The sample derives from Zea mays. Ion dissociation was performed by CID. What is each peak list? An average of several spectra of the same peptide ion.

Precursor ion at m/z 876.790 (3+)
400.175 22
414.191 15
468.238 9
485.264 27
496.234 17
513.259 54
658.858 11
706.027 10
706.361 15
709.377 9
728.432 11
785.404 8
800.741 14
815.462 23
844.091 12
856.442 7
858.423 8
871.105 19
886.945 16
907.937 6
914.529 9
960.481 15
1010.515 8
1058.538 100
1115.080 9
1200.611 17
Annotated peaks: 400.175 [b4], 414.191 [internal-EGNL], 485.264 [a5], 496.234 [b5-NH3], 513.259 [b5], 658.858 [y12 2+], 709.377 [b7], 728.432 [y6], 800.741 [y22 3+], 815.462 [y7], 856.442 [b8], 871.105 [prec-NH3 3+], 886.945 [y16 2+], 914.529 [y8], 960.481 [y17 2+], 1058.538 [y19 2+], 1200.611 [y22 2+]
Rank 1: VEGNLPVFGFHDPASFVSSIQKPR (fairly high)
Modifications: none
Elemental formula: C121H182N32O34
Calculated mass: 2627.3496 Da
Share of listed intensity explained: 82%
Bond coverage: 9 of 23
Residues the ladder does not order: V1-E2, G3-N4, P6-V7, G9-D12, P13-F16, S19-R24